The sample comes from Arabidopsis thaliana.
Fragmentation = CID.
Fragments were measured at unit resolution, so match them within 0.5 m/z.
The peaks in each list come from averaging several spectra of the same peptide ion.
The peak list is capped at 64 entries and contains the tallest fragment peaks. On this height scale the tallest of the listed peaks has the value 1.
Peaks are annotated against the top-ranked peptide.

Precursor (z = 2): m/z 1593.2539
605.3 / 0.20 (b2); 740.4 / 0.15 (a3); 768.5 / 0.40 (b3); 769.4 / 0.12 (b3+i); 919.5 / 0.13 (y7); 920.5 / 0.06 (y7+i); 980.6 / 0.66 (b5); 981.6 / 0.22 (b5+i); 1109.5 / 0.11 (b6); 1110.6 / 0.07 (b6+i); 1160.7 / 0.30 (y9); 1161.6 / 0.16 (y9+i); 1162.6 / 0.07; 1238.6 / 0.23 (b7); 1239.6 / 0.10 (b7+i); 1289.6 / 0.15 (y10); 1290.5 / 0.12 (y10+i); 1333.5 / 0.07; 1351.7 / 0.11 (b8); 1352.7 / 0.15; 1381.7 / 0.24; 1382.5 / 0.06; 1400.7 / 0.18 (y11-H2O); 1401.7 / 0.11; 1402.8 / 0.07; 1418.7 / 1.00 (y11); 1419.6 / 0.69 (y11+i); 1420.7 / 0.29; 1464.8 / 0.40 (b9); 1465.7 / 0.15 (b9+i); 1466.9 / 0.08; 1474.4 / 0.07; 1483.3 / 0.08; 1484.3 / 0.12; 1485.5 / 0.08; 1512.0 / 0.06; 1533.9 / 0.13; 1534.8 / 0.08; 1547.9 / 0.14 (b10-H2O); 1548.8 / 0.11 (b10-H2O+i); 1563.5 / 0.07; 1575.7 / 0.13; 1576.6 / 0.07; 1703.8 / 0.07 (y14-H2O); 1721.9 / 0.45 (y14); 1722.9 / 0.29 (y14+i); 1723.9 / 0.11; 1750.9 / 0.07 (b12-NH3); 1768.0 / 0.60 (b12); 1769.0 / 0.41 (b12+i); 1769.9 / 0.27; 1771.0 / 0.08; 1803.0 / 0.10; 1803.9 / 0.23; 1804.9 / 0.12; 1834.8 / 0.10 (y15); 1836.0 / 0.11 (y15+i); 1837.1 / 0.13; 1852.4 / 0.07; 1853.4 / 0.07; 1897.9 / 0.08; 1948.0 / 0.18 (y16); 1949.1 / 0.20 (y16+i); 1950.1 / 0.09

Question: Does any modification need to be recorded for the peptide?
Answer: Yes, report an iTRAQ 8-plex tag on the N-terminus.

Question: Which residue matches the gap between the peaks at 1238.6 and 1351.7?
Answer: With a residue mass of 113.1, leucine or isoleucine (L/I) matches the gap of 113.1.

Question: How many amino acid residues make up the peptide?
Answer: Residue count: 23.

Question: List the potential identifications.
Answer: (itraq8)-HYYPDEELITSDEELQGWWSEVR (0.99)

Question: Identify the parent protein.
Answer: Lipoxygenase 2, chloroplastic (LOX2, P38418), residues 687 to 709.